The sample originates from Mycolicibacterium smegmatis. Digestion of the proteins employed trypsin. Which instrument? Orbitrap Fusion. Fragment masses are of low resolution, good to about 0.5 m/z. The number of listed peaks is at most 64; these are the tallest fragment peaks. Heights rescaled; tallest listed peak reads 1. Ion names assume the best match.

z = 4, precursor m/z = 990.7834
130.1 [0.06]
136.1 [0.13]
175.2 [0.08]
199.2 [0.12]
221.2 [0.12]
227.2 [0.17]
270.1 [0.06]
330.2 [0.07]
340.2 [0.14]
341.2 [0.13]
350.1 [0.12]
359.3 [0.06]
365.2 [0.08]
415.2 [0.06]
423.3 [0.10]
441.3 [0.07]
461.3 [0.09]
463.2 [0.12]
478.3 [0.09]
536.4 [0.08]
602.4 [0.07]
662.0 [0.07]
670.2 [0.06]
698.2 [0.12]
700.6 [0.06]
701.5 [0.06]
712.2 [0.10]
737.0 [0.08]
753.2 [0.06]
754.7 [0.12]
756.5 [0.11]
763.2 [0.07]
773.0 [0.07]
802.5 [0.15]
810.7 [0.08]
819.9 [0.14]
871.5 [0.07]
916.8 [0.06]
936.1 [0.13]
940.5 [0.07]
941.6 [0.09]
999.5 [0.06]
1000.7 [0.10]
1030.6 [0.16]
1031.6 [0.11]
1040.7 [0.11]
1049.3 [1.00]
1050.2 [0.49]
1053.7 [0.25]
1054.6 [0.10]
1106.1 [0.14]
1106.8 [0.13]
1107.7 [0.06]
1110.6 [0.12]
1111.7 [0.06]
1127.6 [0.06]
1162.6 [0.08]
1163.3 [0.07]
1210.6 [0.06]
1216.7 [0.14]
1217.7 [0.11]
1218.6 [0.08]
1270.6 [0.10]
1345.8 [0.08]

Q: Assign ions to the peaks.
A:
175.2	y1 +R
359.3	y3 +LA
602.4	y5 +NE
802.5	y7 +TV
1030.6	y9 +DL
1216.7	y10 +W
737.0	y12++ +QK
936.1	y16++
1000.7	y17++ +E
1049.3	y18++ +P
1106.1	y19++ +L
1162.6	y20++ +L
1270.6	y22++ +SE
221.2	b2 +YG
350.1	b3 +E
463.2	b4 +L
940.5	b9
1053.7	b10 +I
1110.6	b11 +G
662.0	b13++ +PD
136.1	immonium Y
1031.6	y9 isotope
1054.6	b10 isotope
1111.7	b11 isotope
1217.7	y10 isotope

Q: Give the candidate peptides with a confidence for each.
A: YGELLGGHLIGPDVSELLPELTLAQKWDLTVNELAR (confidence 99%)

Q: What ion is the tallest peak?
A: mz=1049.3; ion=y18++; description=the last 18 residues (PELTLAQKWDLTVNELAR), charge 2+

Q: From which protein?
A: Dihydrolipoyl dehydrogenase (lpd, I7FX95), residues 403 to 438.

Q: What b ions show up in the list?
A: b2, b3, b4, b9, b10, b11 and b13.

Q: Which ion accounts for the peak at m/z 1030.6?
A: The annotation at m/z 1030.6 is y9, which stands for the last 9 residues (DLTVNELAR), charge 1+.